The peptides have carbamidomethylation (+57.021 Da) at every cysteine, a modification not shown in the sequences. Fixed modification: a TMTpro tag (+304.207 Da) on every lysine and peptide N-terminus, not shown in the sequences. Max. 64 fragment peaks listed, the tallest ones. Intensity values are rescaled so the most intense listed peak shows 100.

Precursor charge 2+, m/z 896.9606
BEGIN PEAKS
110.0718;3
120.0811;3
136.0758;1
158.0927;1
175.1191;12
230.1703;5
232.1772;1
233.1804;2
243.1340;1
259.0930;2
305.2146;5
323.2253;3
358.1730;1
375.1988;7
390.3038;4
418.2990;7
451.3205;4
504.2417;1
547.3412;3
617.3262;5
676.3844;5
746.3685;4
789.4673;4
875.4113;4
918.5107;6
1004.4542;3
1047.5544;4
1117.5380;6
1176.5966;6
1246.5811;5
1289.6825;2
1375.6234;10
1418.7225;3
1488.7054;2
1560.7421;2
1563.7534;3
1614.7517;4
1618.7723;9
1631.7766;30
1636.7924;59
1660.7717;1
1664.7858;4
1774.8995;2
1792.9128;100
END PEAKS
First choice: IEELEEELEAER
Confidence in the match: low
Next best: IEELEEEIEAER (low)
The I/L forms fit the peaks equally well.
Neutral mass: 1791.907 Da
Interpreted peaks (first sequence): 158.0927 y1-NH3+; 175.1191 y1+; 305.2146 cleaved tag; 358.1730 y3-NH3+; 375.1988 y3+; 390.3038 a1+; 418.2990 b1+; 504.2417 y4+; 547.3412 b2+; 617.3262 y5+; 676.3844 b3+; 746.3685 y6+; 789.4673 b4+; 875.4113 y7+; 918.5107 b5+; 1004.4542 y8+; 1047.5544 b6+; 1117.5380 y9+; 1176.5966 b7+; 1246.5811 y10+; 1289.6825 b8+; 1375.6234 y11+; 1418.7225 b9+; 1792.9128 p+

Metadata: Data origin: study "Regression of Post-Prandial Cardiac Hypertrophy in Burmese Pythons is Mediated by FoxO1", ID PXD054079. In terms of species, the sample is from Python bivittatus. The digestion used trypsin. Data were collected on Q Exactive HF-X. The peak lists were processed by MaxQuant, which moves fragments of known charge to their 1+ m/z.